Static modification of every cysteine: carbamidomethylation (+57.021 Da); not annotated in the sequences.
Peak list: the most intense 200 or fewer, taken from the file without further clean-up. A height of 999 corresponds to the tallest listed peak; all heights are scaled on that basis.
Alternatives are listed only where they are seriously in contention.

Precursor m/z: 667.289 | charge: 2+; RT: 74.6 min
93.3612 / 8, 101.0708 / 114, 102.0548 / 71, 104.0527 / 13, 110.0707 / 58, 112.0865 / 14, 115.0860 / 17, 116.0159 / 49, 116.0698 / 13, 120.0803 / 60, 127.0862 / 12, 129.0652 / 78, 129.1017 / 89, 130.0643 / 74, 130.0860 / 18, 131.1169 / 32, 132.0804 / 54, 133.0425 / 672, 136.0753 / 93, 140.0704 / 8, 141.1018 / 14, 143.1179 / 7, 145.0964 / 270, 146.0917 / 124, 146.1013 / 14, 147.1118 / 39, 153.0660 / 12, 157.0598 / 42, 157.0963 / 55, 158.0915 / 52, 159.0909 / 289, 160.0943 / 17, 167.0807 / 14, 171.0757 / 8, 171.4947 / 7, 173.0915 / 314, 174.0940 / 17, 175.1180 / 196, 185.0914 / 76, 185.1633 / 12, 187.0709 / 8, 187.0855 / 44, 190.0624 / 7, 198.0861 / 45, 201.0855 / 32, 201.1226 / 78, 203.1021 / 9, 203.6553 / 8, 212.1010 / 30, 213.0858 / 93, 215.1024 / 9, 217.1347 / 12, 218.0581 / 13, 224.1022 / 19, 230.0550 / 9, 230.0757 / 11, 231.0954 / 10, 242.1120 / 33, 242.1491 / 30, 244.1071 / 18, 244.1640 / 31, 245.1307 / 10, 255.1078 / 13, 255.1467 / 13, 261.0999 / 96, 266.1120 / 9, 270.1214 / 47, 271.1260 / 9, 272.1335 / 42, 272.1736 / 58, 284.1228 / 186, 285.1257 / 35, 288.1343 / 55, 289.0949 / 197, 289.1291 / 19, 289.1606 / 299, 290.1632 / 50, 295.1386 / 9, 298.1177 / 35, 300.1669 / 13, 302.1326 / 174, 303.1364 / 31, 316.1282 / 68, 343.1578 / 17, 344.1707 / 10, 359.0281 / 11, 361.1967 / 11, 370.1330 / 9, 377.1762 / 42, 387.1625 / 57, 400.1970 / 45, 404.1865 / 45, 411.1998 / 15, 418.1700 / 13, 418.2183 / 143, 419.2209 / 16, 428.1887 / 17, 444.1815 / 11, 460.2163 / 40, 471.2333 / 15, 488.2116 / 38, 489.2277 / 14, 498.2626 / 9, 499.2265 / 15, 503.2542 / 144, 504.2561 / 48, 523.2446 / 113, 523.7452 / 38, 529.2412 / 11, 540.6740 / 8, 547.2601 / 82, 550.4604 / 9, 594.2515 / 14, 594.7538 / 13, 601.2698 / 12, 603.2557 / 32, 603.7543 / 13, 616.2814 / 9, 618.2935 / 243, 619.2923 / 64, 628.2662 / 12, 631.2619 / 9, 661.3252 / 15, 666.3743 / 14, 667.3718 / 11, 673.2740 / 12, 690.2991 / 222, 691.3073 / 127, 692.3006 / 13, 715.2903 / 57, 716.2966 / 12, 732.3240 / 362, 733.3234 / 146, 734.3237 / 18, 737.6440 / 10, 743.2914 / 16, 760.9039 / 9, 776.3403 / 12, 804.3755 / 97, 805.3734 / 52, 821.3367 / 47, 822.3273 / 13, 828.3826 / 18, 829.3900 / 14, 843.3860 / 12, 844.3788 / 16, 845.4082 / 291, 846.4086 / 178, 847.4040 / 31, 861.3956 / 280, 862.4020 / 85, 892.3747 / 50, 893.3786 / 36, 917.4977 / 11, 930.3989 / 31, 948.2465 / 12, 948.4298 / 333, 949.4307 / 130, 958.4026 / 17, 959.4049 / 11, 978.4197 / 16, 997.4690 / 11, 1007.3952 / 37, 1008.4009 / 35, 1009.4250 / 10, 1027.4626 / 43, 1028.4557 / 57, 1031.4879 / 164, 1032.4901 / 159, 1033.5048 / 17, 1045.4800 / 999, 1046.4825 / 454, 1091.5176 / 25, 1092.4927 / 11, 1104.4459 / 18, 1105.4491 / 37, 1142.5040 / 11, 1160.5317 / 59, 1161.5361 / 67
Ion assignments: 101.0708 a2; 102.0548 immonium E; 112.0865 immonium R-NH3; 129.0652 b2; 133.0425 immonium C(cam); 158.0915 y1-NH3; 159.0909 immonium W; 160.0943 immonium W 13C; 175.1180 y1; 224.1022 internal PSG-H2O; 242.1120 internal PSG; 261.0999 a3; 289.0949 b3; 344.1707 y2-NH3; 361.1967 y2; 387.1625 internal WAE; 418.2183 y3; 419.2209 y3 13C; 428.1887 internal PSGW; 499.2265 internal PSGWA; 523.2446 y9(2+); 523.7452 y9(2+) 13C; 547.2601 y4; 594.2515 y10-H2O(2+); 594.7538 y10-H2O(2+) 13C; 601.2698 y5-NH3; 603.2557 y10(2+); 603.7543 y10(2+) 13C; 618.2935 y5; 619.2923 y5 13C; 628.2662 internal PSGWAE; 804.3755 y6; 805.3734 y6 13C; 843.3860 y7-H2O; 861.3956 y7; 862.4020 y7 13C; 948.4298 y8; 949.4307 y8 13C; 1027.4626 y9-H2O; 1028.4557 y9-NH3; 1045.4800 y9; 1046.4825 y9 13C
Potential peptides:
- AGCPSGWAEGWR: 0.99
Modifications: only the fixed ones
Calculated monoisotopic mass: 1332.5670 Da
Bond coverage: 10 of 11
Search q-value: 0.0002
Source protein: Apextrin C-terminal domain-containing protein (MEDL_28642, A0A8S3S184)
Location: 296-307
Precursor neutral mass: 1332.563 Da
Probably co-isolated: TAEWINDVDNR [z=2] - 173.0915 b2; 289.1606 y2; 302.1326 b3; 404.1865 y3; 488.2116 b4; 503.2542 y4; 732.3240 y6; 845.4082 y7; 1031.4879 y8; 1160.5317 y9

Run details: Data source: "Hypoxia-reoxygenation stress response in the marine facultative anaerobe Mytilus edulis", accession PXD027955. Sample organism: Mytilus edulis. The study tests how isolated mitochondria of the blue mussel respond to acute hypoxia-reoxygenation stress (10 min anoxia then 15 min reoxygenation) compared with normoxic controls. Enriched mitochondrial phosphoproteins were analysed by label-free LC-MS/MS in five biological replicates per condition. Recorded for this sample: material: digestive gland mitochondria; extract: phosphoprotein enrichment; treatment: hypoxia-reoxygenation (10 min anoxia, 15 min reoxygenation). Proteins were digested with trypsin. Data acquired on Q Exactive.